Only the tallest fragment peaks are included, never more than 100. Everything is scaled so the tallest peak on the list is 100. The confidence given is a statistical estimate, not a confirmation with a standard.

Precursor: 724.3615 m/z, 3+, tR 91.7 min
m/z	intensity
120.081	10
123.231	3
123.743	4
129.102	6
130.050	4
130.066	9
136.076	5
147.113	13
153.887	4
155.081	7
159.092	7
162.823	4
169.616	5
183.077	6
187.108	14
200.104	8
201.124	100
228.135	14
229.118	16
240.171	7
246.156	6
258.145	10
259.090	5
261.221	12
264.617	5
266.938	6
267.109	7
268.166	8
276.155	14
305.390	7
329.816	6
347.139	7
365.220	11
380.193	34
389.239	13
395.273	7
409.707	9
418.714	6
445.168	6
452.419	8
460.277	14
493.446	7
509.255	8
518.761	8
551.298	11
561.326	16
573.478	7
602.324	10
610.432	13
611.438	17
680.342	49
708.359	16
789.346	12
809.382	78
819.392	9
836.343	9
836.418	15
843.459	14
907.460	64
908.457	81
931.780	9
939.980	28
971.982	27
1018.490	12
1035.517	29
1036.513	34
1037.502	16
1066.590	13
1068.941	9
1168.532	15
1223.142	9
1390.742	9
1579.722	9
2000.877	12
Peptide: DLPPGLWEEVQAQM[Oxidation]TALEK
Confidence in the match: 99%
Modifications: oxidation on M14
Molecular formula: C96H151N23O32S
Calculated mass: 2170.0616 Da
Bond coverage: 12 of 18
Protein: Pyruvate, phosphate dikinase (THSYN_04510, A0A2K8U4G1)
Position in protein: 61-79
Taxon: Candidatus Thiodictyon
Observed mass: 2170.063 Da
Order not fixed by the main ion series: D1-L2, P3-E8
Peak identities:
147.113	y1
276.155	y2
389.239	y3
460.277	y4
561.326	y5
708.359	y6
836.418	y7
418.714	y7 2+
907.460	y8
1035.517	y9
971.982	y17 2+
229.118	b2
908.457	b8
1037.502	b9
129.102	y1-H2O
258.145	y2-H2O
130.066	y2-NH3 2+
819.392	y7-NH3
409.707	y7-H2O 2+
843.459	y8-CH4SO
1018.490	y9-NH3
509.255	y9-H2O 2+
939.980	y17-CH4SO 2+
201.124	a2
155.081	PG internal
200.104	QA internal
228.135	VQ internal
268.166	PGL internal
347.139	AQM[Oxidation] internal
365.220	LPPG internal
551.298	PPGLW internal
680.342	PPGLWE internal
159.092	imm W
1036.513	y9 isotope

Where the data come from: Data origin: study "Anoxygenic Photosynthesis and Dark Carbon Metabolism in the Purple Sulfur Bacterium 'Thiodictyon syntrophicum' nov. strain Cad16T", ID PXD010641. Sample origin: Candidatus Thiodictyon syntrophicum str. Cad16. Purple sulfur bacterium str. Cad16T cultures were incubated in dialysis bags in the Lake Cadagno chemocline for three months. Samples were taken during day (light) and night (dark) to compare the proteome by label-free quantitative proteomics. Cell pellets lysed in sodium deoxycholate, sonicated, digested with iST kit; nanoLC C18 column, Q Exactive DDA, label-free quantification with MaxQuant. The sample: strain: Cad16T; genome: GCA_002813775.1; material: cells from in situ dialysis bag culture; medium: autotrophic Pfennig's medium II; setting: Lake Cadagno chemocline, in situ. Proteins were subjected to digestion with trypsin. Note that the data were acquired on Q Exactive with HCD fragmentation.